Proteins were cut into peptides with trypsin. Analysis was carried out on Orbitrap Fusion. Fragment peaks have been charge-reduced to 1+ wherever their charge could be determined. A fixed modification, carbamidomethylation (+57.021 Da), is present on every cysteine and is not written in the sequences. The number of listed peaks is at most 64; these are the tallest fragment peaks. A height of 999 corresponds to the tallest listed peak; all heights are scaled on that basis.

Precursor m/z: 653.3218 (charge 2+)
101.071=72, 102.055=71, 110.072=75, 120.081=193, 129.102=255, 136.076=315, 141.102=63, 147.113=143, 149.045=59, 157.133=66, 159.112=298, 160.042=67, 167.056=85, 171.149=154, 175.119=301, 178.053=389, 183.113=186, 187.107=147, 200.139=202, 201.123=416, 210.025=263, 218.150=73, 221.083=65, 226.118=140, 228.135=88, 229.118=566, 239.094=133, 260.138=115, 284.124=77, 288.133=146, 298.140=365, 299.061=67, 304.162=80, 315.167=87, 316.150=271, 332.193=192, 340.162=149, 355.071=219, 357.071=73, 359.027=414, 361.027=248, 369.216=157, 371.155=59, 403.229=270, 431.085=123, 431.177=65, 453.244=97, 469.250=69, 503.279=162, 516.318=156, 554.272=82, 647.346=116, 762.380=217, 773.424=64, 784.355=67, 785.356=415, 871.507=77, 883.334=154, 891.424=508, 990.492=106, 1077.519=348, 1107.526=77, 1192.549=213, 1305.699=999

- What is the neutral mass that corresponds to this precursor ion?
  Taking the proton mass 1.00728 off the m/z and then multiplying by 2 gives 1304.629 Da.

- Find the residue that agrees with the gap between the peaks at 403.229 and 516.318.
  Subtraction gives 113.089, which matches the residue mass of leucine or isoleucine (L/I) (113.084).

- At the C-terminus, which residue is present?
  Lysine, i.e. K.

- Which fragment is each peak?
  {"102.055": "immonium E", "129.102": "y1-H2O", "147.113": "y1", "200.139": "y2-H2O", "201.123": "a2", "218.150": "y2", "229.118": "b2", "298.140": "b3-H2O", "315.167": "y3-NH3", "316.150": "b3", "332.193": "y3", "403.229": "y4", "431.177": "int(DSVE)", "516.318": "y5", "762.380": "y7", "891.424": "y8", "990.492": "y9", "1077.519": "y10", "1192.549": "y11"}

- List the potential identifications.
  IDSVEDMLANAK, near certain

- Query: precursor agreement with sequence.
  The expected m/z is 653.3214, making the error +0.6 ppm.

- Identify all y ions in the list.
  y1, y2, y3, y4, y5, y7, y8, y9, y10 and y11.

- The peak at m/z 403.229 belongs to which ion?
  m/z 403.229: y4, the last 4 residues (ANAK), charge 1+.

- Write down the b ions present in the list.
  b2 and b3.